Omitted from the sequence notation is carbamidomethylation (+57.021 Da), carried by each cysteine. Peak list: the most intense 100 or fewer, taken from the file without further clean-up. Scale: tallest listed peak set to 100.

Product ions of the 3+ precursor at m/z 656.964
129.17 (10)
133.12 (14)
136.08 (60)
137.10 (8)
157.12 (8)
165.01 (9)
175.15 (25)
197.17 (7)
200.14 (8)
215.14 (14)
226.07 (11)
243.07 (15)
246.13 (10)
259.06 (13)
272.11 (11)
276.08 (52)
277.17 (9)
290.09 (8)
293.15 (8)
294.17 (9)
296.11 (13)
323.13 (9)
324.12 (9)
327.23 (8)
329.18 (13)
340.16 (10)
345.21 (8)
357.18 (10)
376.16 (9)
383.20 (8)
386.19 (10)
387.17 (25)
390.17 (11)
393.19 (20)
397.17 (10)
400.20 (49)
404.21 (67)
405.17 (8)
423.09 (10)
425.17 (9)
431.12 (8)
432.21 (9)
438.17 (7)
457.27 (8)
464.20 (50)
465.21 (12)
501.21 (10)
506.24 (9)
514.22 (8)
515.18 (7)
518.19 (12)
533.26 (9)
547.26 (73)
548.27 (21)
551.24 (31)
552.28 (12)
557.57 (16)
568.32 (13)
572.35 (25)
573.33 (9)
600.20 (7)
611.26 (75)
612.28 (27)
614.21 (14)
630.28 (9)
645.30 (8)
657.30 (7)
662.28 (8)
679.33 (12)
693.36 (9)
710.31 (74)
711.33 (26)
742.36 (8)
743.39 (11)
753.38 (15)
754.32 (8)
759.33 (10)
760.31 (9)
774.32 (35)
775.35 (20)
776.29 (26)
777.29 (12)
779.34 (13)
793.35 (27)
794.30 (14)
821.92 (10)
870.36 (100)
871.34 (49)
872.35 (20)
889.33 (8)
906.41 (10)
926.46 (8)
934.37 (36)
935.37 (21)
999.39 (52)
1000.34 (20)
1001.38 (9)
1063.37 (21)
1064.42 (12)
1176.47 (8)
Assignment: FQQFQNLECYFAM[Oxidation]AR
Conf.: 0.99
Elemental formula: C88H125N23O25S2; Backbone bonds with an ion: 13 of 14; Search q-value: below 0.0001; Source protein: 5-methyltetrahydropteroyltriglutamate--homocysteine methyltransferase (metE, Q117R7); Protein positions: 84-98; Residues the ladder does not order: F1-Q2
Interpreted peaks: 175.15 y1 +R, 246.13 y2 +A, 393.19 y3 +M[Oxidation], 197.17 y3++, 464.20 y4 +A, 611.26 y5 +F, 774.32 y6 +Y, 934.37 y7 +C, 1063.37 y8 +E, 1176.47 y9 +L, 710.31 y11++ +QN, 276.08 b2 +FQ, 404.21 b3 +Q, 551.24 b4 +F, 679.33 b5 +Q, 793.35 b6 +N, 906.41 b7 +L, 518.19 b8++ +E, 753.38 b11++ +CYF, 157.12 y1-H2O, 259.06 b2-NH3, 386.19 b3-H2O, 387.17 b3-NH3, 533.26 b4-H2O, 662.28 b5-NH3, 776.29 b6-NH3, 376.16 a3 or y3-NH3, 136.08 imm(Y), 405.17 b3 13C, 465.21 y4 13C, 552.28 b4 13C, 612.28 y5 13C, 777.29 b6-NH3 13C, 794.30 b6 13C, 935.37 y7 13C, 1064.42 y8 13C

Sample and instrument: Sampled organism(s): Trichodesmium erythraeum IMS101. The sample: strain: IMS101. Protein digestion was performed with trypsin. Instrument | Orbitrap Fusion. The fragment scans are low resolution (about ±0.5 m/z).